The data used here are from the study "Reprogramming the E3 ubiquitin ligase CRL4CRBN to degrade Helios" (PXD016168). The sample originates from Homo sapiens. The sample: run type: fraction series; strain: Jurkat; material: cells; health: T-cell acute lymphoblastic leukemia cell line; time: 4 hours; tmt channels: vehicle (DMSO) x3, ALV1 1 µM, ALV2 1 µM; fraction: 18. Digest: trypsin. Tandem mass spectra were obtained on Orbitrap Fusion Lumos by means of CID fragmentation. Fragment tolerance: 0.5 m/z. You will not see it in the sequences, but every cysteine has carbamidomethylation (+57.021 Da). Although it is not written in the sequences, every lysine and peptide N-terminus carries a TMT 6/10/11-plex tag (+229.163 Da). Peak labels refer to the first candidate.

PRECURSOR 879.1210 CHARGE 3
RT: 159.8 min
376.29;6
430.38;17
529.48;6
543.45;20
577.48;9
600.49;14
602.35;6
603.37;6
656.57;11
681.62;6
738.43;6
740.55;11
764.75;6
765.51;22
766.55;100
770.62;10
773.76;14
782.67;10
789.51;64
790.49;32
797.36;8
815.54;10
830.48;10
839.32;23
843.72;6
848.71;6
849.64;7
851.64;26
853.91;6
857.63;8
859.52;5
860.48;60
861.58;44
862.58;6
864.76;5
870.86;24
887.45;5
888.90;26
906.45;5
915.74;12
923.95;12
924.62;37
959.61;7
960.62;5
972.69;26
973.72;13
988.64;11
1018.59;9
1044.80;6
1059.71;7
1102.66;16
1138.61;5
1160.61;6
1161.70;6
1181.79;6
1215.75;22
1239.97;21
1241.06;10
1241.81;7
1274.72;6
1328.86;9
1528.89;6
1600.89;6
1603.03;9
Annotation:
- y3-NH3, 376.29
- b2, 430.38
- b3, 529.48
- y14++, 738.43
- b13-H2O++, 773.76
- b13++, 782.67
- y7, 789.51
- y7 isotope, 790.49
- b14++, 839.32
- b6, 859.52
- y8, 860.48
- y17++ or b15++, 888.90
- y9, 959.61
- b7 or b17++, 972.69
- b8, 1059.71
Proposed peptide: SLVQDSLSTNSSDLVAPSPDAFR
Estimated probability: 90%
Formula: C110[13C]4H184N29[15N]O41
From protein: TP53-binding protein 1 (TP53BP1, Q12888)
Position in protein: 349-371
Observed mass: 2634.341 Da
Order taken from the database: S1-L2, Q4-S6, L7-S8, N10-D13, P17-R23